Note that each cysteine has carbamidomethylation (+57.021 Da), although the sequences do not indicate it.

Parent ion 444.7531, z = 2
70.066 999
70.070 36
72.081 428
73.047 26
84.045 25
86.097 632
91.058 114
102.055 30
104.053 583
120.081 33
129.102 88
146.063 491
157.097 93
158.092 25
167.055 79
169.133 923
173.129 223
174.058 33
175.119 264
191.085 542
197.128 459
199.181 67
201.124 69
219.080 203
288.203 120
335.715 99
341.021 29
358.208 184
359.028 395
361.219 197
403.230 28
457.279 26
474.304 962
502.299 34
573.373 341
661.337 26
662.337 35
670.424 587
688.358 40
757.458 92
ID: MSPVLSVR [99%]
Elemental formula: C38H69N11O11S
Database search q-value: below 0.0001
Annotated peaks:
70.066 999 P immonium
70.070 36 n/a
72.081 428 V immonium
73.047 26 n/a
84.045 25 n/a
86.097 632 L/I immonium
91.058 114 n/a
102.055 30 n/a
104.053 583 M immonium
120.081 33 n/a
129.102 88 n/a
146.063 491 n/a
157.097 93 n/a
158.092 25 y1-NH3
167.055 79 n/a
169.133 923 PV-CO internal
173.129 223 LS-CO internal
174.058 33 n/a
175.119 264 y1
191.085 542 a2
197.128 459 PV internal
199.181 67 n/a
201.124 69 LS internal
219.080 203 b2
288.203 120 n/a
335.715 99 y6++
341.021 29 n/a
358.208 184 n/a
359.028 395 n/a
361.219 197 y3
403.230 28 n/a
457.279 26 y4-NH3
474.304 962 y4
502.299 34 n/a
573.373 341 y5
661.337 26 n/a
662.337 35 n/a
670.424 587 y6
688.358 40 n/a
757.458 92 y7

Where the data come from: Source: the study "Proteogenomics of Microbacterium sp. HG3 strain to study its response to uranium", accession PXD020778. Species of origin: Microbacterium sp. Recorded for this sample: strain: HG3. Proteins were subjected to digestion with trypsin. Acquired on Q Exactive HF.